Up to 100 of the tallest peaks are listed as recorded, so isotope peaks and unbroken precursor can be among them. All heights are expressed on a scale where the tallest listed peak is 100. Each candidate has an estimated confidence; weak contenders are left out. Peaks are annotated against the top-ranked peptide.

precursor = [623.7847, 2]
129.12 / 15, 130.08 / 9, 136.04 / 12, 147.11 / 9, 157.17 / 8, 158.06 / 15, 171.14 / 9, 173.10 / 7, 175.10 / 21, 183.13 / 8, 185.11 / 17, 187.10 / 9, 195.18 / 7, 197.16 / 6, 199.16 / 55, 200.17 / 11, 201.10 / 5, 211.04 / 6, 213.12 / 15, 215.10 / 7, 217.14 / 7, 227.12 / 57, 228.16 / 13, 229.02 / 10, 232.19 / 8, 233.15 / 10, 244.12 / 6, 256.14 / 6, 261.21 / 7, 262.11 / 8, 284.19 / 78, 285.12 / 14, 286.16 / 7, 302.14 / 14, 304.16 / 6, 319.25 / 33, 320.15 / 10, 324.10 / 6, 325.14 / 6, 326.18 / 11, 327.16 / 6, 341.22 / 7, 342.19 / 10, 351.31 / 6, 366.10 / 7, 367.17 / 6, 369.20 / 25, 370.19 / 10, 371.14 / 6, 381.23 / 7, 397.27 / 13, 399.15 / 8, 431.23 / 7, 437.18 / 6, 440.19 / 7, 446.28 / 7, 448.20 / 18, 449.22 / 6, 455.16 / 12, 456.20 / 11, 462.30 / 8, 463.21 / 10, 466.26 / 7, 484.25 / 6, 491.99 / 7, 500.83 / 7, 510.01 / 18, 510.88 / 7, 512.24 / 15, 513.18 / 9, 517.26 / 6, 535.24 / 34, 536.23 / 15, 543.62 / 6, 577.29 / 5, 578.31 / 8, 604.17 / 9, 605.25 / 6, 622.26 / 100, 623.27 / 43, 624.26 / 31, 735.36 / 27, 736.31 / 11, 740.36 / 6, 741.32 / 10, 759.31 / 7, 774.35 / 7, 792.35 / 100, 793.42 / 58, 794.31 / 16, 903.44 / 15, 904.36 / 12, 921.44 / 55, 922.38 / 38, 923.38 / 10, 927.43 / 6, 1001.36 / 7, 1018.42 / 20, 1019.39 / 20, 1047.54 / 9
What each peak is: 157.17 (y1-H2O) | 158.06 (y1-NH3) | 175.10 (y1) | 211.04 (b2-NH3) | 228.16 (b2) | 244.12 (y2-H3PO4) | 342.19 (b3 or y2) | 455.16 (y3) | 604.17 (y4-H2O) | 792.35 (y5 or b6) | 921.44 (y7-H3PO4) | 922.38 (y7-H3PO4 iso1) | 1001.36 (y7-H2O) | 1019.39 (y7)
Peptide call: NLNLK[Acetyl]S[Phospho]IS[Phospho]R
Match confidence: 75%
Close rivals: nothing close

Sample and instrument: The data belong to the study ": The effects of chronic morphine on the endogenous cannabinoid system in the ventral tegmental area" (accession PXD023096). The sample was sourced from Rattus norvegicus. Experimental condition: strain: Sprague Dawley; material: ventral tegmental area tissue; extract: RIPA lysate, SDS-PAGE in-gel trypsin digest. Acquisition instrument: Orbitrap Fusion Lumos. Fragment masses are of low resolution, good to about 0.5 m/z.